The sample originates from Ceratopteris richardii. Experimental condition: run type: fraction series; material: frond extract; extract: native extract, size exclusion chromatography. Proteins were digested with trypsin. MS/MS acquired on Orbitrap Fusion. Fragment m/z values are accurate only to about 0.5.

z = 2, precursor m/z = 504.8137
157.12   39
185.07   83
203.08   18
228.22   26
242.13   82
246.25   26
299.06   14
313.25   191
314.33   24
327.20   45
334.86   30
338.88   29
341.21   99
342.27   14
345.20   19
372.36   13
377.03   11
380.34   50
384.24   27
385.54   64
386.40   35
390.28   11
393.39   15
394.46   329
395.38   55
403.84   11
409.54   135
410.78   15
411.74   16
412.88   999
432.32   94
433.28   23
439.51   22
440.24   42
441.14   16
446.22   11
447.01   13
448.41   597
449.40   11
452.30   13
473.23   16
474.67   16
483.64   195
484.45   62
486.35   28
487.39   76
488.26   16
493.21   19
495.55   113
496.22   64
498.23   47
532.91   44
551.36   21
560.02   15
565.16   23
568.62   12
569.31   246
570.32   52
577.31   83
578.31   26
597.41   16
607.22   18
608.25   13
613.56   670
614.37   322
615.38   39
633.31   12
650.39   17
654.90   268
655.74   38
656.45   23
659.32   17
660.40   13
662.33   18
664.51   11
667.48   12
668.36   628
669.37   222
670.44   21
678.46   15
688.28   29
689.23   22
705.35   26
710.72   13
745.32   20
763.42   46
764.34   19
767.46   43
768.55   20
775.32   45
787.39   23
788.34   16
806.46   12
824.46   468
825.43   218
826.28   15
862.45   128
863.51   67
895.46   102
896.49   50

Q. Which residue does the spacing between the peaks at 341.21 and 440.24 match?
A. Taking the difference yields 99.03, in agreement with valine (V), residue mass 99.07.

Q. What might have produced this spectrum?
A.
* IAGVVHSVVK, 0.99

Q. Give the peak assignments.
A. 157.12 = a(2); 185.07 = b(2); 228.22 = y(2)-H2O; 242.13 = b(3); 246.25 = y(2); 313.25 = a(4); 327.20 = y(3)-H2O; 341.21 = b(4); 384.24 = y(7) 2+; 412.88 = y(8) 2+; 432.32 = y(4); 433.28 = y(4) 13C; 440.24 = b(5); 441.14 = b(5) 13C; 448.41 = y(9) 2+; 495.55 = parent-H2O 2+; 551.36 = y(5)-H2O; 569.31 = y(5); 570.32 = y(5) 13C; 577.31 = b(6); 578.31 = b(6) 13C; 668.36 = y(6); 669.37 = y(6) 13C; 745.32 = b(8)-H2O; 763.42 = b(8); 764.34 = b(8) 13C; 767.46 = y(7); 768.55 = y(7) 13C; 824.46 = y(8); 825.43 = y(8) 13C; 862.45 = b(9); 863.51 = b(9) 13C; 895.46 = y(9); 896.49 = y(9) 13C